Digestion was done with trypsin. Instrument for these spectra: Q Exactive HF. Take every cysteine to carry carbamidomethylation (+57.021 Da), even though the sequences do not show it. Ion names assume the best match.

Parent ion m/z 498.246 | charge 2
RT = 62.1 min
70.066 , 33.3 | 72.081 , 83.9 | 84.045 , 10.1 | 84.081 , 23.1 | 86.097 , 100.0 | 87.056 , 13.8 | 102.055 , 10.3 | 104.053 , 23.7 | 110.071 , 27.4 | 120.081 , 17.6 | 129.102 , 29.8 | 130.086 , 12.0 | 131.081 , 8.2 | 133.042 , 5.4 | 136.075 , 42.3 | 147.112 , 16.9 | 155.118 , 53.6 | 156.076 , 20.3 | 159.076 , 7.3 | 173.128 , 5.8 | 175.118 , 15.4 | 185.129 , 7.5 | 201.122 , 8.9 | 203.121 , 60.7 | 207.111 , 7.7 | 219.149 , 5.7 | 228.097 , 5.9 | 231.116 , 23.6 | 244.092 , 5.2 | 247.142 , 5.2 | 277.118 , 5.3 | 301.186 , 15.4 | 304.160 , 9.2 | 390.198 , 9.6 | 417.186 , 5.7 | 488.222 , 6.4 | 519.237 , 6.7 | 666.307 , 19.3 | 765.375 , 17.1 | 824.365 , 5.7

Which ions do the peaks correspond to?
  72.081 imm(V)
  84.045 imm(E-H2O)
  84.081 imm(K-NH3)
  87.056 imm(N)
  102.055 imm(E)
  104.053 imm(M)
  120.081 imm(F)
  129.102 y1-H2O
  130.086 y1-NH3
  147.112 y1
  203.121 a2
  231.116 b2
  390.198 y3
  519.237 y4
  666.307 y5
  765.375 y6

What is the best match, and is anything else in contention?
{"VMVFENEK": 0.99}